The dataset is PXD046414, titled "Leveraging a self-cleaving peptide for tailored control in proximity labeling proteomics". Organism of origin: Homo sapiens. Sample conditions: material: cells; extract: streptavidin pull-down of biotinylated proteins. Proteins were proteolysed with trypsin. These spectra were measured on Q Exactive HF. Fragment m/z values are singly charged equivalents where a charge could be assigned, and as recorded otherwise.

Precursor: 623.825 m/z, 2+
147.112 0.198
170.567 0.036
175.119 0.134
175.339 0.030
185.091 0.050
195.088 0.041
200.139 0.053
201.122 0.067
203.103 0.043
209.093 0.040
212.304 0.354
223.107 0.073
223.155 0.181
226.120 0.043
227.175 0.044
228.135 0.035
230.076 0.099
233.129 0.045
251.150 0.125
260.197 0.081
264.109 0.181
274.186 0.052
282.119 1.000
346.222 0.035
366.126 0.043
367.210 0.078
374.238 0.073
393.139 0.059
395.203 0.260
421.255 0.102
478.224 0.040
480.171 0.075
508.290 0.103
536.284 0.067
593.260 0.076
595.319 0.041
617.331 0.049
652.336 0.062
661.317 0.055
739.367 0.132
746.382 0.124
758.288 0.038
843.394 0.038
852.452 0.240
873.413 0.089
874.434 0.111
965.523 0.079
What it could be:
* SGHILSYDNIK 0.99
Matched intensity: 70%; Protein's organism: Homo sapiens; Observed mass: 1245.635 Da; Order taken from the database: S1-H3, Y7-D8
Peak identities: y1 147.112, internal-GH 195.088, internal-NI-CO 200.139, internal-LS 201.122, internal-HI-CO 223.155, internal-IL 227.175, internal-NI 228.135, internal-DN 230.076, internal-HI 251.150, y2 260.197, b3-H2O 264.109, b3 282.119, internal-SYD 366.126, a4 367.210, y3 374.238, internal-YDN 393.139, b4 395.203, internal-GHIL 421.255, internal-SYDN 480.171, b5 508.290, b6 595.319, y5 652.336, y6 739.367, y7 852.452, b8 873.413, y8 965.523